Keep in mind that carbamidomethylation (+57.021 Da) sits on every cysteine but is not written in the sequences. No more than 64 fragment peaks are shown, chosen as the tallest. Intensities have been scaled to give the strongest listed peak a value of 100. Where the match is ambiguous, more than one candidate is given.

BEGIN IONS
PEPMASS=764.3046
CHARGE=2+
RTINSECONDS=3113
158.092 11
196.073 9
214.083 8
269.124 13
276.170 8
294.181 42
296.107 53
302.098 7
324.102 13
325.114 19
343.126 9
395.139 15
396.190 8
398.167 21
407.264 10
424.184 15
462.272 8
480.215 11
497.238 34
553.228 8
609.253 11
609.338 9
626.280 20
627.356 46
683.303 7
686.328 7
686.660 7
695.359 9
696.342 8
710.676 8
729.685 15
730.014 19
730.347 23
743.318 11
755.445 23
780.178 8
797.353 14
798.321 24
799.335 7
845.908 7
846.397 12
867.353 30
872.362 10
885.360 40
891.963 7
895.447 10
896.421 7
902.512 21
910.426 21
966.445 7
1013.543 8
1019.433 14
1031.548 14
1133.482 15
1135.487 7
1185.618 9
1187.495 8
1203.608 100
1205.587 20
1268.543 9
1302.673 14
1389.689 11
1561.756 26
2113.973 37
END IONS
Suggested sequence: CYANFECSYWK
Reliability: 90%
Alternative assignments: none in contention
Molecular formula: C69H90N16O20S2
Precursor error: -0.8 ppm
Backbone bonds with an ion: 5 of 10
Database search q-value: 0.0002
Protein match: Protein-lysine N-methyltransferase EFM5 (EFM5, Q5A653)
Location: 237-247
Organism: Candida albicans
Neutral mass: 1526.595 Da
Marked peaks: 296.107 a2; 324.102 b2; 395.139 b3; 743.318 y5; 872.362 y6; 1019.433 y7; 1133.482 y8; 1187.495 y9-NH3

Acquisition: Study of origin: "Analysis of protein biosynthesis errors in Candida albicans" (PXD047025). The material is from Candida albicans. The digesting enzyme was trypsin. Instrument: Q Exactive.